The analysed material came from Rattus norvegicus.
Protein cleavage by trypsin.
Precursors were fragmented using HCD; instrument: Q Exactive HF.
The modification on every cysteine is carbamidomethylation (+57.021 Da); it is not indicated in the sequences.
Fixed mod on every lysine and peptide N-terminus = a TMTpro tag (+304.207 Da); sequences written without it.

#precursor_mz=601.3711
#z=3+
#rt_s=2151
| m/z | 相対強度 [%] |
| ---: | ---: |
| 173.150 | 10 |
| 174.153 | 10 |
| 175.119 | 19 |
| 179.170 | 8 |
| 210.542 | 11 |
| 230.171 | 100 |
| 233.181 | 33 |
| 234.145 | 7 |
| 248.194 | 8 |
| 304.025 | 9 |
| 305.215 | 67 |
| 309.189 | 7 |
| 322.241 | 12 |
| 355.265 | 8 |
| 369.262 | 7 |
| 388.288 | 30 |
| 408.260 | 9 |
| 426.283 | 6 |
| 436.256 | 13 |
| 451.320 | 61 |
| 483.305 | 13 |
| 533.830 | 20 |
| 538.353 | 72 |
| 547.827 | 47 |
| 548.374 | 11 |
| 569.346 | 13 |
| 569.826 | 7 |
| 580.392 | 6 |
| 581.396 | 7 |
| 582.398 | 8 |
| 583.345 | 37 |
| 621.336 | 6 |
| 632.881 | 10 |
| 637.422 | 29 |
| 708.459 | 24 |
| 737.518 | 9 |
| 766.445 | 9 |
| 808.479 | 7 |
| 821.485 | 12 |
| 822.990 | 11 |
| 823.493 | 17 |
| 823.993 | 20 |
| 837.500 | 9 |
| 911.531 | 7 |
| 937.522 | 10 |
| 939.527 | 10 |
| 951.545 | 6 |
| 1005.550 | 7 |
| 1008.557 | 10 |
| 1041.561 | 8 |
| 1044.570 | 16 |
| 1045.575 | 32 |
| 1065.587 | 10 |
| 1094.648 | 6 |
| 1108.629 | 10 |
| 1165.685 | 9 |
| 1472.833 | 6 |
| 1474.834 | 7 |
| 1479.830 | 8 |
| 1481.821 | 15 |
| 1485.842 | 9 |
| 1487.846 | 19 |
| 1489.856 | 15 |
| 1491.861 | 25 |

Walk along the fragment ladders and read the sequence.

The precursor at m/z 601.3711 with charge 3+ has a neutral mass of 1801.091 Da.

Start at 19.018 (water plus a proton) and follow the y series from the C-terminus:
y1 451.320: +432.302 = K(+304.21)
y2 538.353: +87.033 = S
y3 637.422: +99.069 = V
y4 708.459: +71.037 = A
y5 837.500: +129.041 = E
y6 951.545: +114.045 = N
y7 1065.587: +114.042 = N
Subtract the last y ion from the whole peptide (MH+): 736.51 = K(+304.21) with the terminal +304.21

b ladder as read from the N-terminus, with a proton (1.007) as the base:
b1 737.518: +736.511 = K(+304.21) with the terminal +304.21
b? 1094.648: +357.130 = a stretch of undetermined residues
b? 1165.685: +71.037 = A
From the end of the b ladder to the whole peptide (MH+, less water): 618.40 = a stretch of undetermined residues

The spectrum is assigned to KNNEAVSK, calculated mass 1801.088 Da.

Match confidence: 0.99
Annotated peaks:
538.353 → y2
305.215 → intact tag
451.320 → y1
547.827 → b4^2
583.345 → b5^2
637.422 → y3
708.459 → y4
483.305 → b3^2
632.881 → b6^2
1065.587 → y7
1165.685 → b5
737.518 → b1
837.500 → y5
369.262 → b1^2
951.545 → y6
426.283 → b2^2
1094.648 → b4